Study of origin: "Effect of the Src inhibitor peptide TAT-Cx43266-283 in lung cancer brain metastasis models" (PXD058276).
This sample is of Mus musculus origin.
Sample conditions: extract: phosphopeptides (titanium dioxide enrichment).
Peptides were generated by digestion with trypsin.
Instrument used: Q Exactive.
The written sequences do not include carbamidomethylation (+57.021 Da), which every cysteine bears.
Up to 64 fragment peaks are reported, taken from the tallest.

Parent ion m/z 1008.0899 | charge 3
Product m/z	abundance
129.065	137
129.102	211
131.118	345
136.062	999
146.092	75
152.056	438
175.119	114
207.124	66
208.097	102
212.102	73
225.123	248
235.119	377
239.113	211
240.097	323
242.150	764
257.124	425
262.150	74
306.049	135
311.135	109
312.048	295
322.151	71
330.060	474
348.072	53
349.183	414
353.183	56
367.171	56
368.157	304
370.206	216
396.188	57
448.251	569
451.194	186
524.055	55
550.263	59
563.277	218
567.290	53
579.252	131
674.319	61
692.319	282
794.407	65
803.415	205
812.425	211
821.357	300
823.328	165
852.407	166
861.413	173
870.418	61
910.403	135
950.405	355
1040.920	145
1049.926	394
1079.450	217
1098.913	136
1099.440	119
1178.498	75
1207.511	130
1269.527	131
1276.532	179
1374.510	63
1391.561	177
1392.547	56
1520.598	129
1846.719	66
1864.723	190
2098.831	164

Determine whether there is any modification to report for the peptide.
Yes, specifically phosphorylation on S16.

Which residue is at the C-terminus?
R = arginine.

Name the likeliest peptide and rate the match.
1. IQQQAGTVPHSQEEDS[Phospho]QEEEEDVSSR (confidence 99%)

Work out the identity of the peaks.
y1 = 175.119, y2 = 262.150, y3 = 349.183, y4 = 448.251, y5 = 563.277, y6 = 692.319, y7 = 821.357, y8 = 950.405, y9 = 1079.450, y10 = 1207.511, y11 = 1374.510, y18^2+ = 1098.913, b2 = 242.150, b3 = 370.206, y11-98 = 1276.532, y12-98 = 1391.561, y13-98 = 1520.598, y16-98 = 1864.723, y18-98 = 2098.831, y18-98^2+ = 1049.926, y21-98^2+ = 1178.498, b2-17 = 225.123, b3-17 = 353.183, int(AG) = 129.065, int(PH-28) = 207.124, int(PH) = 235.119, int(QQ) = 257.124, int(PHS) = 322.151, int(PHSQE) = 579.252

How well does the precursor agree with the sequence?
The calculated m/z equals 1008.0897; accordingly, the error equals +0.2 ppm.

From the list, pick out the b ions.
b2 and b3.